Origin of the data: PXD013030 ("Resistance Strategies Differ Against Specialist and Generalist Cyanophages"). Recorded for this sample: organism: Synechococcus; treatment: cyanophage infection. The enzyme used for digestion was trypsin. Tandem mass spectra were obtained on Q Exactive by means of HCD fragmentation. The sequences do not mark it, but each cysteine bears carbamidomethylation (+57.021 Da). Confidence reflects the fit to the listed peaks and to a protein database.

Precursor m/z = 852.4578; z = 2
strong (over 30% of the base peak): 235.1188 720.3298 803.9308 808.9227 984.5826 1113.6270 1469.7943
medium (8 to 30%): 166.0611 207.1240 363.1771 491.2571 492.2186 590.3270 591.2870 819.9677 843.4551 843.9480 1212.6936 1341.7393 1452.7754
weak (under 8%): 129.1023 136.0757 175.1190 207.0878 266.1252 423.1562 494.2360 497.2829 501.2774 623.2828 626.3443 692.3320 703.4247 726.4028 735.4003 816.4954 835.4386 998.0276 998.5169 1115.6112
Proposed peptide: PHQEVEPALIVSGATR
Probability correct: 99%
Calculated mass: 1702.9002 Da; Precursor mass error: +0.5 ppm; Cleavages seen: 10 of 15
Annotation:
mz,ion
175.1190,y1
491.2571,y5
590.3270,y6
816.4954,y8
984.5826,y10
1113.6270,y11
1212.6936,y12
1341.7393,y13
1469.7943,y14
735.4003,y14^2+
803.9308,y15^2+
235.1188,b2
363.1771,b3
492.2186,b4
591.2870,b5
720.3298,b6
1452.7754,y14-NH3
726.4028,y14-H2O^2+
207.1240,a2
692.3320,a6
843.4551,prec-H2O^2+
843.9480,prec-NH3^2+
266.1252,internal-HQ
494.2360,internal-HQEV